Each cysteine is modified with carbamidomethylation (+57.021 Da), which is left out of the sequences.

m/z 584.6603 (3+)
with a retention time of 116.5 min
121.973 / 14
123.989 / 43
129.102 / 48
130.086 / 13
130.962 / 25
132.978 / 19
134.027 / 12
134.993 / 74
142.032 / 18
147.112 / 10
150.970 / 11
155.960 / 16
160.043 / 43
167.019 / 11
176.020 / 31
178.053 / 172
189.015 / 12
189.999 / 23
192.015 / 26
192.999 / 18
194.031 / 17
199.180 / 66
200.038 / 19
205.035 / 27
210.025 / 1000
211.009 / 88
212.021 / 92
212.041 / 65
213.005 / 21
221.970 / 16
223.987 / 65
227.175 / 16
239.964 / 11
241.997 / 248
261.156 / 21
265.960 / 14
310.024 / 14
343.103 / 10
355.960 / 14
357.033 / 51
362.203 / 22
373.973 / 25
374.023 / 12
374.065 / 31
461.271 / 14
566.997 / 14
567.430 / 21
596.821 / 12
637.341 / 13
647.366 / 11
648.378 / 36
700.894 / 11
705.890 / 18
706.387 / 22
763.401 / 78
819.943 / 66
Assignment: ILDDLRHLESVVTNK (0.90)
Theoretical neutral mass: 1750.9577 Da
Error: +0.8 ppm
Share of listed intensity explained: 16%
Protein match: UPF0325 protein YaeH (yaeH, P62769)
Residues: 100-114
Organism: Escherichia coli
Order not fixed by the main ion series: L5-E9
Fragment matches: y1-H2O 129.102; y1-NH3 130.086; y1 147.112; a2 199.180; b2 227.175; y2 261.156; y3 362.203; y4 461.271; b10^2 596.821; b11-H2O^2 637.341; y6 647.366; y11^2 648.378; y12^2 705.890; y12^2+i 706.387; y13^2 763.401; y14^2 819.943

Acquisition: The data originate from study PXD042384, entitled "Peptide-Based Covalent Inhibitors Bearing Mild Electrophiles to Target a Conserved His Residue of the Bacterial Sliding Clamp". Species sampled: Escherichia coli. Peptide-based targeted covalent inhibitors carrying mild electrophiles were designed to bind His175 of the Escherichia coli sliding clamp. Pull-down proteomics was used to test whether the chloroacetamide-based inhibitor engages the sliding clamp selectively in bacterial lysate. Pull-down proteins precipitated in methanol/ammonium acetate, reduced with DTT, alkylated with iodoacetamide, trypsin-digested; nanoLC C18 145-min gradient on Q Exactive Plus, positive mode, DDA top 10 HCD. Proteolytic enzyme: trypsin.